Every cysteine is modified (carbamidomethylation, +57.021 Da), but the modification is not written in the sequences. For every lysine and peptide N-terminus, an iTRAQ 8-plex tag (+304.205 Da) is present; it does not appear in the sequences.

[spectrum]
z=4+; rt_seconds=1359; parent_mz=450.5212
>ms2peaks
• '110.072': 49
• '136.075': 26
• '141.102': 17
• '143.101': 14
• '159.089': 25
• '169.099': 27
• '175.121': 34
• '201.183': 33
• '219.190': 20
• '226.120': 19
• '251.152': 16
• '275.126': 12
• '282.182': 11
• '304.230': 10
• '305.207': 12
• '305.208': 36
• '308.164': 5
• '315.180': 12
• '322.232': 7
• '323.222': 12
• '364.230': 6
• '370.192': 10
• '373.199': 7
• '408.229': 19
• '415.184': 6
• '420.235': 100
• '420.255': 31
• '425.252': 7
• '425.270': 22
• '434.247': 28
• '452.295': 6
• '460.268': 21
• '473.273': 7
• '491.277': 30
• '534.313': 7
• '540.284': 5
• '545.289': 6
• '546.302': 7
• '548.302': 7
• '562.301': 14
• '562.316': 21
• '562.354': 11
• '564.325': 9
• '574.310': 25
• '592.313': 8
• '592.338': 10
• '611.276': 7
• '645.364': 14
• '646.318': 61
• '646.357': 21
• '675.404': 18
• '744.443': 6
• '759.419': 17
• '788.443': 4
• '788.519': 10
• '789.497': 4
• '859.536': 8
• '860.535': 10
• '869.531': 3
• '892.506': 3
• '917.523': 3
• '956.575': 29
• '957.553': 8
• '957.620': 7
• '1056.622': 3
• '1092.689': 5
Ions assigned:
175.121  y_1 +R
425.270  y_3 +HL
562.316  y_4 +H
675.404  y_5 +I
788.519  y_6 +L
859.536  y_7 +A
956.575  y_8 +P
420.235  b_1 +D
645.364  b_3 +PQ
744.443  b_4 +V
408.229  y_3-NH3
545.289  y_4-NH3
282.182  int. PAL
110.072  imm(H)
Shortlist:
#1 DPQVVPALIHHLR | firm
Elemental formula: C75[13C]7H135N24[15N]O20
Calculated mass: 1798.0520 Da
Mass error: +2.0 ppm
Matched intensity: 32%
Cleavages seen: 10 of 12
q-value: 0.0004
Observed mass: 1798.056 Da

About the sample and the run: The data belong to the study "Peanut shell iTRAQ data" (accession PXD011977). Sample from Arachis hypogaea. Conditions of this sample: run type: fraction series; material: shell; extract: high-pH reversed-phase peptide fraction; itraq channels: mixed treatment conditions. Proteolysis: trypsin. Measurements were performed with TripleTOF 5600 as the instrument.